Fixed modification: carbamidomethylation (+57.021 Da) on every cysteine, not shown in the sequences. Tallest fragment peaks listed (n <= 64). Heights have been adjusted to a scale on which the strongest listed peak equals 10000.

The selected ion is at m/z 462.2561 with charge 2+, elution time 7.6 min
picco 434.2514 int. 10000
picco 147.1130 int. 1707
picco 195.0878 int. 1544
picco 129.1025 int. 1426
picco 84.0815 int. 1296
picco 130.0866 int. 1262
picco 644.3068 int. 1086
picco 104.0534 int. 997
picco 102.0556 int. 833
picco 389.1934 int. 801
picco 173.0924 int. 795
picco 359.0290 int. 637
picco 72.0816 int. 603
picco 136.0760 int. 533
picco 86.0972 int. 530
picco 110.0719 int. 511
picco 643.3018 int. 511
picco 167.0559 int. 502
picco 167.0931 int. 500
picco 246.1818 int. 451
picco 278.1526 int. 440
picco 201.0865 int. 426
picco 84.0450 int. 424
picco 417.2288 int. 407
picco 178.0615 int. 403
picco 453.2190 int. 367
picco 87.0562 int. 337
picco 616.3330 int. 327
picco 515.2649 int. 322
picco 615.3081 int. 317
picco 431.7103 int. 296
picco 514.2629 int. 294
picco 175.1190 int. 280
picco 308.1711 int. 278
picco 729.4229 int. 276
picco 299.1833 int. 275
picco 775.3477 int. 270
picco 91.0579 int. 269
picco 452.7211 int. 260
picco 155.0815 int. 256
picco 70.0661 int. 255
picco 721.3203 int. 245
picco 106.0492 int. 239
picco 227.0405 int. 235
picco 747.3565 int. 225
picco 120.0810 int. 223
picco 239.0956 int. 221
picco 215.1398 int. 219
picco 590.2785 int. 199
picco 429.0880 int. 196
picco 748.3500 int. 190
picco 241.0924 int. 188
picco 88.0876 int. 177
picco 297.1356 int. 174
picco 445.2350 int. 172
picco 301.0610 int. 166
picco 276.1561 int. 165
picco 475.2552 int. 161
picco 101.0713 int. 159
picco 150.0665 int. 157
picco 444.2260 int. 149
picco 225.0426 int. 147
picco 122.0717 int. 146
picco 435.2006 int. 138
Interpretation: GHLAANNVK (95%)
Mods: none
Theoretical neutral mass: 922.4985 Da
Precursor mass error: -0.9 ppm
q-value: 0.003
Observed mass: 922.498 Da
Cleavage: one end was not made by the enzyme
Peak assignments:
imm V: 72.0816
imm K-NH3: 84.0815
imm L/I: 86.0972
imm N: 87.0562
imm H: 110.0719
y1-H2O: 129.1025
y1-NH3: 130.0866
y1: 147.1130
a2: 167.0931
b2: 195.0878
y2: 246.1818
b3: 308.1711
y6: 616.3330
y7: 729.4229

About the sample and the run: For digestion, trypsin was used. Fragmentation was carried out by HCD.